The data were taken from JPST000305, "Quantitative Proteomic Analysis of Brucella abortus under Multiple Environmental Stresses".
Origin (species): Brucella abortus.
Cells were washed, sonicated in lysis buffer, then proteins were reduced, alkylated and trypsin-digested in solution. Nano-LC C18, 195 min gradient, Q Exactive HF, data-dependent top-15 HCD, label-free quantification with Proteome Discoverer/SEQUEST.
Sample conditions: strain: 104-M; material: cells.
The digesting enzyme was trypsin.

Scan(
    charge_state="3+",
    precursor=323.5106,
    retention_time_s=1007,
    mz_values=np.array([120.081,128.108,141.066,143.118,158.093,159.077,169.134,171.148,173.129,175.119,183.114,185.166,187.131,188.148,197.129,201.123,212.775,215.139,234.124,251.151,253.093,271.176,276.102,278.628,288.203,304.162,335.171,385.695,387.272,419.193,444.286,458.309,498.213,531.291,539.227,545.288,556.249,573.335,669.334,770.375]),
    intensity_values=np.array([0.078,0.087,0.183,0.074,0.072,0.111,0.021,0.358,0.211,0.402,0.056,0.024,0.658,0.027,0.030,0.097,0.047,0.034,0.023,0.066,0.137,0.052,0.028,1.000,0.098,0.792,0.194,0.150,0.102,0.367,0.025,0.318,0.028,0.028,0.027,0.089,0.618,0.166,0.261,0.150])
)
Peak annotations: y1 = 175.119 | y2 = 304.162 | y3 = 419.193 | y4 = 556.249 | y4++ = 278.628 | y5 = 669.334 | y5++ = 335.171 | y6 = 770.375 | y6++ = 385.695 | y1-NH3 = 158.093 | y4-NH3 = 539.227 | a2 = 171.148 | internal VT-CO = 173.129 | internal VT-H2O = 183.114 | internal TL-H2O = 197.129 | internal VT = 201.123 | internal TL = 215.139 | internal LH = 251.151 | internal HD = 253.093
Assignment: VVTLHDER, probability 0.99
Modified residues: none
Monoisotopic mass: 967.5087 Da
Error: +1.3 ppm
Cleavages seen: 6 of 7
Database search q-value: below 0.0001
Neutral mass: 967.510 Da